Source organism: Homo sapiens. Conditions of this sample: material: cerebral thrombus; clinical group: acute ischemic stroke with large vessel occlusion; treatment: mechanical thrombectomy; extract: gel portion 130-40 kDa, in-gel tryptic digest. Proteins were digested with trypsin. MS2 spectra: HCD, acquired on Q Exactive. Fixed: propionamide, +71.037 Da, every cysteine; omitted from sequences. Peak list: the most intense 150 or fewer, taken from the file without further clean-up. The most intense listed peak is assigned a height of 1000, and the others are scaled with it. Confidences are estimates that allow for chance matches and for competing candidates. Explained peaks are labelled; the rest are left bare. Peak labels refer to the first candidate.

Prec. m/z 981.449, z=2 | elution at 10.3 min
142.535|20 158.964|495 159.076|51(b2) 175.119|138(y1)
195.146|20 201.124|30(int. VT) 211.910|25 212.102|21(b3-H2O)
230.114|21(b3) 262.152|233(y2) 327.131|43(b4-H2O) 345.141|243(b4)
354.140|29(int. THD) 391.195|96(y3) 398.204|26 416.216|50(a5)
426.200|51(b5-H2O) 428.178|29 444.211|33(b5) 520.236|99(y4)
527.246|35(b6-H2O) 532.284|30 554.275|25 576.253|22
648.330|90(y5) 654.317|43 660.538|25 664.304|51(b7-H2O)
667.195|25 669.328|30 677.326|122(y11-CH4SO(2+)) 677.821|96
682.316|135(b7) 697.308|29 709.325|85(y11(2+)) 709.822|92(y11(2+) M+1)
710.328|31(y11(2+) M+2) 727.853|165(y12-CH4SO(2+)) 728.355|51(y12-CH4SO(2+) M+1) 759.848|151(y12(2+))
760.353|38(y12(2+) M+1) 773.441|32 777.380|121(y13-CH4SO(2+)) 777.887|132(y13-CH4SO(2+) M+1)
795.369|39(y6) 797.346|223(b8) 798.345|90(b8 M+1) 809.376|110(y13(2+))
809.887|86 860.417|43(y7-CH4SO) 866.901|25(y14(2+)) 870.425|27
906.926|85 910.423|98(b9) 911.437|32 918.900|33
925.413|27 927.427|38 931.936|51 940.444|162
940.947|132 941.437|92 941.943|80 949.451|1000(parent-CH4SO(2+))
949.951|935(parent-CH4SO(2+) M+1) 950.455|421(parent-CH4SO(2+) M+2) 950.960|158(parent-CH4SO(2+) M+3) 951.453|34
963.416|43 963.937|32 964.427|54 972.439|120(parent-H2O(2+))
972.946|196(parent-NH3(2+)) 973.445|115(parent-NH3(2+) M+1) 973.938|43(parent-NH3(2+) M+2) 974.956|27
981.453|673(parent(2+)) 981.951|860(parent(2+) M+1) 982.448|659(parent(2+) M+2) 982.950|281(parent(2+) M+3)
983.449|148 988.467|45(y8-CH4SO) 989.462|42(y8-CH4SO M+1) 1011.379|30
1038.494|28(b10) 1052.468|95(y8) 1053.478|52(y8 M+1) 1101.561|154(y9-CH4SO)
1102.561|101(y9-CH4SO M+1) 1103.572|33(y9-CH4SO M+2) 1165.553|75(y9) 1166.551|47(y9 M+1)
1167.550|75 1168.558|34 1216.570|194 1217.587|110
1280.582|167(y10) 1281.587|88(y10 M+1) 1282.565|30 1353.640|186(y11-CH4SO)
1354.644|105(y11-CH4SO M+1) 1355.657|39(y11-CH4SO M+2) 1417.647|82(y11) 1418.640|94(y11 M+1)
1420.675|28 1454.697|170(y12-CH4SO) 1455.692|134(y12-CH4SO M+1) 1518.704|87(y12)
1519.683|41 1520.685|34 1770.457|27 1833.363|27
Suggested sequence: GTADVTHDLQEM(ox)KEESR
Probability: 99%
Mods: oxidation on M12 | Formula: C78H128N24O33S | Calculated monoisotopic mass: 1960.8796 Da | Bonds covered: 15 of 16 | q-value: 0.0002 | Precursor neutral mass: 1960.883 Da